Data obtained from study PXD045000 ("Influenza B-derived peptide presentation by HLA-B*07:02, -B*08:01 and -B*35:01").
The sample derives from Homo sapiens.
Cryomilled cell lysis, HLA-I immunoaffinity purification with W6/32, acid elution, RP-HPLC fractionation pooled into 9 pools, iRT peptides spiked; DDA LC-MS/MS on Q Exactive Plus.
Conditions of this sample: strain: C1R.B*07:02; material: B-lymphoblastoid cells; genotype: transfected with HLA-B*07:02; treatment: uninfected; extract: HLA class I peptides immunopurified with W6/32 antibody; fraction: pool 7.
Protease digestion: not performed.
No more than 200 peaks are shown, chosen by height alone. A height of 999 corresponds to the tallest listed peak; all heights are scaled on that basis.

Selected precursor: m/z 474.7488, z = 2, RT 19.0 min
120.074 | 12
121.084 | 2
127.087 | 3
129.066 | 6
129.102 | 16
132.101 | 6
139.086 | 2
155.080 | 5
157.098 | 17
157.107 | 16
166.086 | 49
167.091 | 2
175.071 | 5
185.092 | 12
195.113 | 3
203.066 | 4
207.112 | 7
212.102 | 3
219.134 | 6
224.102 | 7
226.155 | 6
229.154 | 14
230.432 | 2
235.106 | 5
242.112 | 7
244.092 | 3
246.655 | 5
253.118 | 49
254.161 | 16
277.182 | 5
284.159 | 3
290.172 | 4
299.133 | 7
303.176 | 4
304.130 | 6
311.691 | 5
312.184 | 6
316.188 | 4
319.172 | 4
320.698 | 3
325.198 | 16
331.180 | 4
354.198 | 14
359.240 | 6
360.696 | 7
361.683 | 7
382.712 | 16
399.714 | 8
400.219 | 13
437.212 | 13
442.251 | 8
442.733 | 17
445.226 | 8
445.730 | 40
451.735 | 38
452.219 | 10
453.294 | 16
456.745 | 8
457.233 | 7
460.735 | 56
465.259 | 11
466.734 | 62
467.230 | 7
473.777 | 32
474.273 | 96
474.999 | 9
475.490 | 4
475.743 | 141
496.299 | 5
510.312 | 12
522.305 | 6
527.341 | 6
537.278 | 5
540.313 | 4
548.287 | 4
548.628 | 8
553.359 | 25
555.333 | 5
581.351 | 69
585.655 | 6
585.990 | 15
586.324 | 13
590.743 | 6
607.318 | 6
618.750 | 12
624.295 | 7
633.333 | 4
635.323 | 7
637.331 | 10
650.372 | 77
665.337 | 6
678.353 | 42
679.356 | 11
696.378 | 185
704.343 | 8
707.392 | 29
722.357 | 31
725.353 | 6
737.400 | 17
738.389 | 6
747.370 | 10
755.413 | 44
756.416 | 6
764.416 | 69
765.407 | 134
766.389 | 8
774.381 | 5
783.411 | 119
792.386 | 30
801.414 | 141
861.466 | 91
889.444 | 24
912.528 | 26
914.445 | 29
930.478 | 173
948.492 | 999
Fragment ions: 166.086: y1; 253.118: y2; 624.295: y6; 792.386: y8; 254.161: b2; 325.198: b3; 453.294: b4; 510.312: b5; 581.351: b6; 696.378: b7; 783.411: b8; 235.106: y2-H2O; 774.381: y8-H2O; 246.655: b5-H2O(2+); 765.407: b8-H2O; 766.389: b8-NH3; 553.359: a6; 755.413: a8; 948.492: prec; 244.092: int(GAD); 167.091: y1 M+1; 756.416: a8 M+1
Possible identities:
- RPAKGADSF | 99%
Modifications: none
Chemical formula: C41H65N13O13
Theoretical neutral mass: 947.4825 Da
Mass error: +0.6 ppm
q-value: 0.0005
Precursor neutral mass: 947.483 Da